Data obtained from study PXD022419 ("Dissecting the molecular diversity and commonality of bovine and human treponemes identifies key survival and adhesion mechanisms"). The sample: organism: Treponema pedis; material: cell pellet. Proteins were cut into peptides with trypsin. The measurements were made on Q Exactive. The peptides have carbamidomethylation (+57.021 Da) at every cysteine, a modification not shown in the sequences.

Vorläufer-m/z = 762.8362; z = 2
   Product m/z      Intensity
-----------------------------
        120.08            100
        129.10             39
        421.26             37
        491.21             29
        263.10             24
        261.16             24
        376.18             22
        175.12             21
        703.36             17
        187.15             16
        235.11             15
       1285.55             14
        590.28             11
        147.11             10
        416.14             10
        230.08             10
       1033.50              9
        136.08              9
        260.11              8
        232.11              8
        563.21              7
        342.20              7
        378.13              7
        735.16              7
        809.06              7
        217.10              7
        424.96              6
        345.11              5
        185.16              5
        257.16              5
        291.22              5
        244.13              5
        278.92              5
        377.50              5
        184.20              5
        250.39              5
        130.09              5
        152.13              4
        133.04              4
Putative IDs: {"FDDNACVIVDDNK": "high"}
Mods: only the fixed ones
Calculated mass: 1523.6562 Da
Precursor mass error: +1.1 ppm
Intensity explained: 69%
Bonds covered: 10 of 12
Protein: Large ribosomal subunit protein uL14 (rplN, S6A566)
Position in protein: 79-91
Measured neutral mass: 1523.658 Da
Order not fixed by the main ion series: F1-D2, C6-V7
Ions assigned: 120.08 imm(F); 129.10 y1-H2O+; 130.09 y1-NH3+; 133.04 imm(C(cam)); 147.11 y1+; 230.08 internal-DN; 232.11 internal-CV-CO; 235.11 a2+; 244.13 y2-NH3+; 260.11 internal-CV; 261.16 y2+; 263.10 b2+; 345.11 internal-DDN; 376.18 y3+; 378.13 b3+; 416.14 internal-DDNA; 491.21 y4+; 563.21 b5+; 590.28 y5+; 703.36 y6+; 1033.50 y9+